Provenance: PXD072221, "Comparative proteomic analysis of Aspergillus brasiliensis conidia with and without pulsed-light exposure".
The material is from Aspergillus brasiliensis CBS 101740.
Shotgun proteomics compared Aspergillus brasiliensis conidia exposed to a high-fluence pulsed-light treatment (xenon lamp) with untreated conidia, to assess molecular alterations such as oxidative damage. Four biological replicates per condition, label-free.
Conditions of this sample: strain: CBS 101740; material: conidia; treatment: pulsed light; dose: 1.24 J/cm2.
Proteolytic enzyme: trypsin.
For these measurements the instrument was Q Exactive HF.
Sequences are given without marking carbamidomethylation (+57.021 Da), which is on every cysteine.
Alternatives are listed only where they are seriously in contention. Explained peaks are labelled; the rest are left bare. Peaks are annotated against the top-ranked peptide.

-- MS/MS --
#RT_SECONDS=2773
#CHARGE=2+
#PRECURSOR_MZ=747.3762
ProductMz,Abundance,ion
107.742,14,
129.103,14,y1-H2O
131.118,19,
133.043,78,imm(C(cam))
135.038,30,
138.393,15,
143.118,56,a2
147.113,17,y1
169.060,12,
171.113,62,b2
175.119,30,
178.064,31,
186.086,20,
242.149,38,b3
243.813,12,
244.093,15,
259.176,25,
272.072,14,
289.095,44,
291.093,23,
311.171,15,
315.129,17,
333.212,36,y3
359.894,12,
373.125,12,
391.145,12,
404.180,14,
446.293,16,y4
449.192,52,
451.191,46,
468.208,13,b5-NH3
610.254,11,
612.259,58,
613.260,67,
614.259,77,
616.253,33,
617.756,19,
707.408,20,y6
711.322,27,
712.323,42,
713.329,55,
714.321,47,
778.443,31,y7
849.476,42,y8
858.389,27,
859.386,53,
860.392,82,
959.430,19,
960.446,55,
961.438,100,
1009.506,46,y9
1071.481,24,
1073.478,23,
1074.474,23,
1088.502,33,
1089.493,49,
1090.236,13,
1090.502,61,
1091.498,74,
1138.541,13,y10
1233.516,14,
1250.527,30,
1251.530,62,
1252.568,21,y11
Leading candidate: AVANECAANFISVK
Chance of being right: 99%
Lower-ranked matches: none
Formula: C64H104N18O21S
Theoretical neutral mass: 1492.7344 Da
Share of listed intensity explained: 23%
Measured neutral mass: 1492.738 Da
Order not fixed by the main ion series: A1-V2, N9-F10, S12-V13